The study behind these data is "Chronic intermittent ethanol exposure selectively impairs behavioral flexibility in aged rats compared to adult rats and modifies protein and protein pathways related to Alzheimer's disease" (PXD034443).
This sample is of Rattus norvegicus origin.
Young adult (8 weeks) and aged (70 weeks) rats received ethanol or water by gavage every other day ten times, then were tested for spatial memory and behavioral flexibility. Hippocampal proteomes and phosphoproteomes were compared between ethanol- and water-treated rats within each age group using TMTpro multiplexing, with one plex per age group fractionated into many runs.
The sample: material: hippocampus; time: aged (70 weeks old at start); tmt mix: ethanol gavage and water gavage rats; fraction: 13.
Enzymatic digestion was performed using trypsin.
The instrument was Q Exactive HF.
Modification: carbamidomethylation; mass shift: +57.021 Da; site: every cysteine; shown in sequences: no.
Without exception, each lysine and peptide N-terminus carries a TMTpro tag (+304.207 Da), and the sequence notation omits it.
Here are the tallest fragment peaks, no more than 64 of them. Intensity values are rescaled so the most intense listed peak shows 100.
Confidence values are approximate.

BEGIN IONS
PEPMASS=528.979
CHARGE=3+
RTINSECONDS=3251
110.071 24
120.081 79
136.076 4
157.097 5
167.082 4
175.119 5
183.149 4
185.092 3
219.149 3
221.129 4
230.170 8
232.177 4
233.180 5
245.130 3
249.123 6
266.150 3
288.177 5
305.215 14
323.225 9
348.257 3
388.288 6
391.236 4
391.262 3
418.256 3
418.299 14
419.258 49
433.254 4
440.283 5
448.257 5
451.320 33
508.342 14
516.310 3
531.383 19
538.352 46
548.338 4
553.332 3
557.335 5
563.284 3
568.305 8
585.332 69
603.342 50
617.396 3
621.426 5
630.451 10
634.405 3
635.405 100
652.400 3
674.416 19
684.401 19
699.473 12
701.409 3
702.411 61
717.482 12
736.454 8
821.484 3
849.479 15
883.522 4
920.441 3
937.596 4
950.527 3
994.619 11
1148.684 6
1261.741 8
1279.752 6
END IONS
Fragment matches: y1 +K 451.320, y2 +S 538.352, y3 +P 635.405, y4 +T 736.454, y5 +F 883.522, b1 +N 419.258, b2 +P 516.310, b3 +S 603.342, b4 +V 702.411, b5 +F 849.479, b6 +T 950.527, y3-H2O 617.396, b3-H2O 585.332, b4-H2O 684.401, a1 391.262, a4 674.416, a5 821.484, PS-CO internal 157.097, PS-H2O internal 167.082, PS internal 185.092, FT-CO internal 221.129, FT internal 249.123, imm(F) 120.081, whole tag 305.215
Peptide: NPSVFTPSK
Certainty: secure, 99%
PTMs: only the fixed ones; Explained intensity: 70%; Cleavages seen: 8 of 8; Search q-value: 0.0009